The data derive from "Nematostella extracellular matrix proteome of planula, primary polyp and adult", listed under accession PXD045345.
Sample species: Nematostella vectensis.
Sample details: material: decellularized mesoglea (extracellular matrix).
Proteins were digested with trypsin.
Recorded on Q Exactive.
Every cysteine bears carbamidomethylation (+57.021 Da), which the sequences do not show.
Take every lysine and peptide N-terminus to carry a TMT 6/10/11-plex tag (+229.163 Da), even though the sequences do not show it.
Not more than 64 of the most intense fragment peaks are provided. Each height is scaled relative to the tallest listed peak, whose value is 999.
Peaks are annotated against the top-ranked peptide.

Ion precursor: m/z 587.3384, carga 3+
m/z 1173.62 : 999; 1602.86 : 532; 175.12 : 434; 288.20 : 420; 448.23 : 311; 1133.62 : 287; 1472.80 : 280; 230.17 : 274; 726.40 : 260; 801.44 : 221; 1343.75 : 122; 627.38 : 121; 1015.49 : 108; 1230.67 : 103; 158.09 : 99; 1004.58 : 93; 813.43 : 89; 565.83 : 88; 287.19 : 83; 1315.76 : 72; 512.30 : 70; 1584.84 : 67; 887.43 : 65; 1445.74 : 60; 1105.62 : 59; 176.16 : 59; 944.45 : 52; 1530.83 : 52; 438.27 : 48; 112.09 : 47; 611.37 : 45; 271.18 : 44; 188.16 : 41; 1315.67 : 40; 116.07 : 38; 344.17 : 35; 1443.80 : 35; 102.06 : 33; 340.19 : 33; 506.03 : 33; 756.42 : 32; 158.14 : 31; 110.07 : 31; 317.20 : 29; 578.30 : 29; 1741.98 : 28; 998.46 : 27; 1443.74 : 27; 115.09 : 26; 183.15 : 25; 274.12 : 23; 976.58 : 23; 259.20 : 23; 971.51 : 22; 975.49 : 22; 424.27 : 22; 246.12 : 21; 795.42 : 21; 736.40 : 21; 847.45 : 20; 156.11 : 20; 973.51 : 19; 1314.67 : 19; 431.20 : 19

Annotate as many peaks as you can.
y1 175.12 | y2 288.20 | y5 627.38 | y6 756.42 | y10 1443.80 | b1 317.20 | b4 2+ 438.27 | b5 1004.58 | b6 1133.62 | b7 1230.67 | b8 1343.75 | b9 1472.80 | y1-NH3 158.09 | y2-NH3 271.18 | a5 976.58 | a6 1105.62 | a8 1315.76 | int EPI 340.19 | imm(E) 102.06 | imm(R-NH3) 112.09 | tag ion 230.17

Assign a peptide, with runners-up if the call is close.
SSNKEEPIEIR
Reliability: 99%

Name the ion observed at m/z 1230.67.
That's b7 at m/z 1230.67, in other words the first 7 residues (SSNKEEP), charge 1+.